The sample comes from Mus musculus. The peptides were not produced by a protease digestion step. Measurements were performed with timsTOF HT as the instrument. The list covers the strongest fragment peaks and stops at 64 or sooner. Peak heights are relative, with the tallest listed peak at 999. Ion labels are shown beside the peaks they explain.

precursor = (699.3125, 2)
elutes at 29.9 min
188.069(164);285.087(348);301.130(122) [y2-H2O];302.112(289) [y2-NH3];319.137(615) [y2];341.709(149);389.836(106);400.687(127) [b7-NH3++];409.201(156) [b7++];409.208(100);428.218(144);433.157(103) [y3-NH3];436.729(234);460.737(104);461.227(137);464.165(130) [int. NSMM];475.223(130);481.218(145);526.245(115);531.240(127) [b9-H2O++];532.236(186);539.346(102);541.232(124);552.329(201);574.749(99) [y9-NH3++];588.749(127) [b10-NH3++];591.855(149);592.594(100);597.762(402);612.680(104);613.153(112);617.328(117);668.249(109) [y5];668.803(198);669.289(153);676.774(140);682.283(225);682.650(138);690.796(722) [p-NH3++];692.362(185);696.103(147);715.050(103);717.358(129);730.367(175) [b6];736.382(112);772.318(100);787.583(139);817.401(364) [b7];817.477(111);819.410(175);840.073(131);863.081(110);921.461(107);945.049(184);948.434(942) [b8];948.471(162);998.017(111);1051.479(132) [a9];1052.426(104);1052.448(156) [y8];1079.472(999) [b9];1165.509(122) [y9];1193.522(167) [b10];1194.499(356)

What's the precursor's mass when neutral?
Neutral mass = 2 × (m/z − 1.00728) = 1396.610 Da.

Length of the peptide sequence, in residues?
Peptide length = 11 residues.

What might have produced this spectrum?
MTLNRNSMMNW, secure, 99%

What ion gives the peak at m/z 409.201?
The identity of the m/z 409.201 peak is b7++: the first 7 residues (MTLNRNS), charge 2+.

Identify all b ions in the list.
b6, b7, b8, b9 and b10.